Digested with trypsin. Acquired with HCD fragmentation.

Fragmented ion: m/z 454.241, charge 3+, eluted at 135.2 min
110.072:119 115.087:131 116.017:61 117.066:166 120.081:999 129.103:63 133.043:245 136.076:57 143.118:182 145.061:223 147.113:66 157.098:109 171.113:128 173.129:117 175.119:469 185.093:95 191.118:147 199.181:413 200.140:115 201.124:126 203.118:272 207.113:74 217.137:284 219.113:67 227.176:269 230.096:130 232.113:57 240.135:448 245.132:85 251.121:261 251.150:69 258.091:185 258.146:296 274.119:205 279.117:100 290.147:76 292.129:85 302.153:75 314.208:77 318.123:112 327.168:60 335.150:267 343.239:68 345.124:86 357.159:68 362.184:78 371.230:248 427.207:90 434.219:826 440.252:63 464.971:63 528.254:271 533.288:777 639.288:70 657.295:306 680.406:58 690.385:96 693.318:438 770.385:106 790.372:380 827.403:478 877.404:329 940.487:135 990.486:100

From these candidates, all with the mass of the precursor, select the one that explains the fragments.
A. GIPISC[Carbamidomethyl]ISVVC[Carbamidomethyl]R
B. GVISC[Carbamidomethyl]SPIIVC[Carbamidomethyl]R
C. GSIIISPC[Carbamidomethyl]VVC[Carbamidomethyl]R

Option C: GSIIISPC[Carbamidomethyl]VVC[Carbamidomethyl]R. Matching the b and y ions to the spectrum gives 5 for A, 4 for B and 11 for C.

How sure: firm
What each peak is: 175.119 = y1, 335.150 = y2, 434.219 = y3, 533.288 = y4, 693.318 = y5, 790.372 = y6, 877.404 = y7, 990.486 = y8, 145.061 = b2, 258.146 = b3, 371.230 = b4, 318.123 = y2-NH3, 240.135 = b3-H2O, 117.066 = a2, 314.208 = internal SII, 345.124 = internal SPC[Carbamidomethyl], 357.159 = internal PC[Carbamidomethyl]V, 133.043 = immonium C(cam)